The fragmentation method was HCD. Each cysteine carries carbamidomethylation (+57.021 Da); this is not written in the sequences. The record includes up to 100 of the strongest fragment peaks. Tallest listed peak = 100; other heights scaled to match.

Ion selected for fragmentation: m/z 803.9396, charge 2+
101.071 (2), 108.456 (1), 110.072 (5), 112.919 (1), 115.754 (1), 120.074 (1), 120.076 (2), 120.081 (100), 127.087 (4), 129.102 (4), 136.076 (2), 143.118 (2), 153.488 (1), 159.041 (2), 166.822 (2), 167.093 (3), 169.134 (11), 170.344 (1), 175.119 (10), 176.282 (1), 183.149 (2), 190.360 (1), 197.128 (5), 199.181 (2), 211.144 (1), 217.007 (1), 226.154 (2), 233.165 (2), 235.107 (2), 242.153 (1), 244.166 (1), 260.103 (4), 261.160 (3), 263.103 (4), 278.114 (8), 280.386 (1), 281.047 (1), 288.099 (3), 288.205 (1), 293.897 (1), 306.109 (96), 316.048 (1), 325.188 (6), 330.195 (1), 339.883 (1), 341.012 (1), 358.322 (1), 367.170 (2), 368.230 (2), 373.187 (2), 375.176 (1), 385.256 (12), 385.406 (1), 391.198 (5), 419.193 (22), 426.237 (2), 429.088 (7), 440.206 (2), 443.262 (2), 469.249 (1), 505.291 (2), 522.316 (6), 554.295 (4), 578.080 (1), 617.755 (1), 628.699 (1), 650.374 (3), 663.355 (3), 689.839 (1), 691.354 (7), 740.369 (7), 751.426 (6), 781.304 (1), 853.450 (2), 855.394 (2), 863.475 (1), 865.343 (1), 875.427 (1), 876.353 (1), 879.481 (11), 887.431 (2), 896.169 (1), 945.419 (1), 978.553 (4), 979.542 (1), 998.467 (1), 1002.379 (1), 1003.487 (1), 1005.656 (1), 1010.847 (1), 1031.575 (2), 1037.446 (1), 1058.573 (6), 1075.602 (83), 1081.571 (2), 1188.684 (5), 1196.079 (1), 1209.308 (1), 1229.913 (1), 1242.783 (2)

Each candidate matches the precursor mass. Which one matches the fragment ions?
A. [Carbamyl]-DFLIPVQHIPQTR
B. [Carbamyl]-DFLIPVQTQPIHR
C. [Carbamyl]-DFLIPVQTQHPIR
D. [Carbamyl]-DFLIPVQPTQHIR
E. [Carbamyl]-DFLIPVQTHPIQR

[Carbamyl]-DFLIPVQTQHPIR, labeled C. Count the b and y ions that match: 9 for A, 11 for B, 13 for C, 10 for D and 10 for E.

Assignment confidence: very high
Interpreted peaks: Q immonium = 101.071, H immonium = 110.072, F immonium = 120.081, b1 = 159.041, PV-CO internal = 169.134, y1 = 175.119, IP-CO internal = 183.149, PV internal = 197.128, IP internal = 211.144, FL-CO internal = 233.165, FL internal = 261.160, a2 = 278.114, b2-H2O = 288.099, y2 = 288.205, b2 = 306.109, PVQ internal = 325.188, TQH internal = 367.170, y3-NH3 = 368.230, y3 = 385.256, a3 = 391.198, b3 = 419.193, PVQT internal = 426.237, y4-NH3 = 505.291, y4 = 522.316, PVQTQ internal = 554.295, y5 = 650.374, PVQTQH internal = 691.354, y6 = 751.426, y7 = 879.481, y8 = 978.553, y9-NH3 = 1058.573, y9 = 1075.602, y10 = 1188.684